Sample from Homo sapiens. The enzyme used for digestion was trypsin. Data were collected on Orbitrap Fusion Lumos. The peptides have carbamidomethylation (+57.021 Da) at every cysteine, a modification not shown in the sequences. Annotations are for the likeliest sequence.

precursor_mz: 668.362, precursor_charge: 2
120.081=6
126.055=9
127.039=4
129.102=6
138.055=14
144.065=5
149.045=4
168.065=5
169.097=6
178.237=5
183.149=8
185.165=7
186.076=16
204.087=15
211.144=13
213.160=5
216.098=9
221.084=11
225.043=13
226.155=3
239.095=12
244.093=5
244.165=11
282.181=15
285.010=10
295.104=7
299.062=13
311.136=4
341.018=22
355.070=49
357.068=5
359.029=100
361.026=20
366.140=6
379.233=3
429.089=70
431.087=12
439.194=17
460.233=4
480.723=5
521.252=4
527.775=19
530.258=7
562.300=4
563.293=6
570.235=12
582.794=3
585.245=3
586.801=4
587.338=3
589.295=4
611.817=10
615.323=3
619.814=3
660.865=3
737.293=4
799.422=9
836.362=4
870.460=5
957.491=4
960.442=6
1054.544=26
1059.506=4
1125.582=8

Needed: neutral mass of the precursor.
Evaluating 2 × (m/z − 1.00728) gives 1334.709 Da.

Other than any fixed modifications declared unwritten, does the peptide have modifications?
No, there is none to report.

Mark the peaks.
244.165	y2
587.338	y5
799.422	y7
870.460	y8
957.491	y9
1054.544	y10
527.775	y10++
1125.582	y11
563.293	y11++
611.817	y12++
211.144	b2
282.181	b3
379.233	b4
129.102	y1-H2O
226.155	y2-H2O
183.149	a2

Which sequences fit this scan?
LPAPSAPDLTEPK
Est. probability: 99%